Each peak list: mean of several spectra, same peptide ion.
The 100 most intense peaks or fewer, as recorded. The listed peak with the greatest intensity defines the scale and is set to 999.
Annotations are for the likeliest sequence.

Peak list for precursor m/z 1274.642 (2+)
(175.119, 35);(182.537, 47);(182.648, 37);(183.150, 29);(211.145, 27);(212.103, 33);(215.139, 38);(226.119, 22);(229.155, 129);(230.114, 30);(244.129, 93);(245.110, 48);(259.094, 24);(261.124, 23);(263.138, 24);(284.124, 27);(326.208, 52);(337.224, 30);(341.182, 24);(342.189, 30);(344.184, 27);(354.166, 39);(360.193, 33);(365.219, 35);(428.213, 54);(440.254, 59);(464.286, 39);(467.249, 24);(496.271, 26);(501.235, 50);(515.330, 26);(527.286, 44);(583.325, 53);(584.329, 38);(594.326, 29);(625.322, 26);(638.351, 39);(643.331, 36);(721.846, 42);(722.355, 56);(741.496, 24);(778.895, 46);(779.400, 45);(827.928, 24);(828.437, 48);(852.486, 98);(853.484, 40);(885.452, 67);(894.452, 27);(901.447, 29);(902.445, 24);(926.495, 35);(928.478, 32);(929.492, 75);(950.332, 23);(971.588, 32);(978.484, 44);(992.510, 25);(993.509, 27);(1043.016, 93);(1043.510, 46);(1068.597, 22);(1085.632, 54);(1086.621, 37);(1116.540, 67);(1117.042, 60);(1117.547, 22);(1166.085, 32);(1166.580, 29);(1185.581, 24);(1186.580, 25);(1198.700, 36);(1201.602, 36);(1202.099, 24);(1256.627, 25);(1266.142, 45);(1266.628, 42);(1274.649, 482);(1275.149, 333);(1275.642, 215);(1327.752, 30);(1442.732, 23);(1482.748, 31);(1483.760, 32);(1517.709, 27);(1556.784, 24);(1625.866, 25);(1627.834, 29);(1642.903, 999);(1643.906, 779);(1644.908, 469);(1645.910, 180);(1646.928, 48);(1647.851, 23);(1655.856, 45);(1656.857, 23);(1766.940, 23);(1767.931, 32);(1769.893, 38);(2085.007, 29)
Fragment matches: 464.286 = y4 | 894.452 = y7 +N(+0.98)WE | 993.509 = y8 +V | 1647.851 = y13 | 342.189 = b3 +NAR | 496.271 = b5 +PG | 901.447 = b8 +YLE | 1185.581 = b10 +HF | 1442.732 = b12 +WA | 721.846 = b12^2+ | 827.928 = b14^2+ +LV | 1769.893 = b15 +N(+0.98) | 885.452 = b15^2+ | 978.484 = b16^2+ +W | 2085.007 = b17 +E | 1043.016 = b17^2+ | 1116.540 = b18^2+ +F | 1166.085 = b19^2+ +V | 1201.602 = b20^2+ +A | 1266.142 = precursor-NH3^2+ | 1274.649 = precursor^2+ | 722.355 = b12^2+ isotope | 828.437 = b14^2+ isotope | 902.445 = b8 isotope | 1043.510 = b17^2+ isotope | 1117.042 = b18^2+ isotope | 1117.547 = b18^2+ 2nd isotope | 1166.580 = b19^2+ isotope | 1186.580 = b10 isotope | 1202.099 = b20^2+ isotope | 1266.628 = precursor-NH3^2+ isotope | 1275.149 = precursor^2+ isotope | 1275.642 = precursor^2+ 2nd isotope
Peptide: NARPGYLEHFWALVN(+0.98)WEFVAK
Confidence in the match: strong, 95%
Mods: deamidation on N15
Explained intensity: 31%
Backbone bonds with an ion: 13 of 20
Protein match: Superoxide dismutase [Fe] (sodB, P0AGD3)
Organism: Escherichia coli

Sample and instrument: Species of origin: Escherichia coli. Fragmentation = HCD.